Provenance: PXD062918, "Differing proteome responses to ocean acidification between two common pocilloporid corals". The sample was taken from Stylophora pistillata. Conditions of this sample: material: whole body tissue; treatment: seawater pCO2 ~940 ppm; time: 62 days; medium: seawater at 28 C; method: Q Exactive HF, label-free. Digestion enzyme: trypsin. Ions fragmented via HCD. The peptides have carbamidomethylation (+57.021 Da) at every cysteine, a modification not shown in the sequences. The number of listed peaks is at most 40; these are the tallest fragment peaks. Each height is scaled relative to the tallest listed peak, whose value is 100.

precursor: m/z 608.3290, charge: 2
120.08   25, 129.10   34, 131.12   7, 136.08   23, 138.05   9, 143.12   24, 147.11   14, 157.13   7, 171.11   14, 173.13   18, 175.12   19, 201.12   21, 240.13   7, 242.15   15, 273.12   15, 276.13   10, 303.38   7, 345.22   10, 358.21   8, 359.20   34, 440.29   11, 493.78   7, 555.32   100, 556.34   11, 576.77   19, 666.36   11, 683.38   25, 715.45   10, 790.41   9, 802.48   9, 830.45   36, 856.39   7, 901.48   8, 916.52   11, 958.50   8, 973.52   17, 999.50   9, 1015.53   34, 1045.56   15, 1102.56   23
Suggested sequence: LSGGAFQPVPSR (0.99)
PTMs: none
Precursor mass error: +2.2 ppm
Bonds covered: 8 of 11
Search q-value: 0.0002
Neutral mass: 1214.643 Da
Interpreted peaks:
555.32,y5
830.45,y7
1015.53,y10
359.20,y3
683.38,y6
120.08,F immonium
1102.56,y11
201.12,b2
175.12,y1
173.13,a2
273.12,internal SGGA
666.36,y6-NH3
276.13,internal FQ
901.48,y8
240.13,b3-H2O
Probably mixed in: AVENSGTIVGIR, 2+, precursor 608.34. Ions: b2 171.11, y3 345.22, y7 715.45, y8 802.48, y9 916.52, y10 1045.56